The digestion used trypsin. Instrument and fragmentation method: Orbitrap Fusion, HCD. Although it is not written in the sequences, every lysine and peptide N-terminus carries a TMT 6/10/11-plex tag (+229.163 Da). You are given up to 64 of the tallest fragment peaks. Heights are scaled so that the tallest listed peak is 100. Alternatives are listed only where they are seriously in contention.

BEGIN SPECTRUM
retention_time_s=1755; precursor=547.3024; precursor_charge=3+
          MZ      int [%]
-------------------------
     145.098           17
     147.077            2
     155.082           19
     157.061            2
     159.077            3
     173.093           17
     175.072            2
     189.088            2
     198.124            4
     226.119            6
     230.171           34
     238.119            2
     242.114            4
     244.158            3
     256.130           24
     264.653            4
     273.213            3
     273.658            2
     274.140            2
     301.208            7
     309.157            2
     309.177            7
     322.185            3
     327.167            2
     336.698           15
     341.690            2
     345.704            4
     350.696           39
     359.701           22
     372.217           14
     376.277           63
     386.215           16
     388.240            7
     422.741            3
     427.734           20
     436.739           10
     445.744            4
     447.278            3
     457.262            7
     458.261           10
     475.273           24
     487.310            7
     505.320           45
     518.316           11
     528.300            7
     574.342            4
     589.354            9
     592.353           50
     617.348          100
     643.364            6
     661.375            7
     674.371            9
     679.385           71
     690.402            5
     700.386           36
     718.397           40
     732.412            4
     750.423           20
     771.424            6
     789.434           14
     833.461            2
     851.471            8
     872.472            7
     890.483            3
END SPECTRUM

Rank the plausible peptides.
ASSAATATASSEK (near certain, 99%)

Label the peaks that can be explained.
{"int. AT-CO": 145.098, "int. SS-CO": 147.077, "int. AT-H2O": 155.082, "int. SS-H2O": 157.061, "int. SA": 159.077, "int. AT": 173.093, "int. SS": 175.072, "intact tag": 230.171, "y2-H2O++": 244.158, "int. TAT-H2O": 256.130, "a1": 273.213, "int. TAT": 274.140, "b1": 301.208, "y1": 376.277, "b2": 388.240, "a3": 447.278, "b3-H2O": 457.262, "b3": 475.273, "y2-H2O": 487.310, "y2": 505.320, "b4-H2O": 528.300, "y3-H2O": 574.342, "a5": 589.354, "y3": 592.353, "b5": 617.348, "y4-H2O": 661.375, "y4": 679.385, "a6": 690.402, "b6-H2O": 700.386, "b6": 718.397, "y5-H2O": 732.412, "y5": 750.423, "b7-H2O": 771.424, "b7": 789.434, "y6-H2O": 833.461, "y6": 851.471, "b8-H2O": 872.472, "b8": 890.483}

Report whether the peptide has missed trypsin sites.
Missed cleavages: none.

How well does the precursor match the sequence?
The error is +1.4 ppm relative to the theoretical m/z of 547.3016.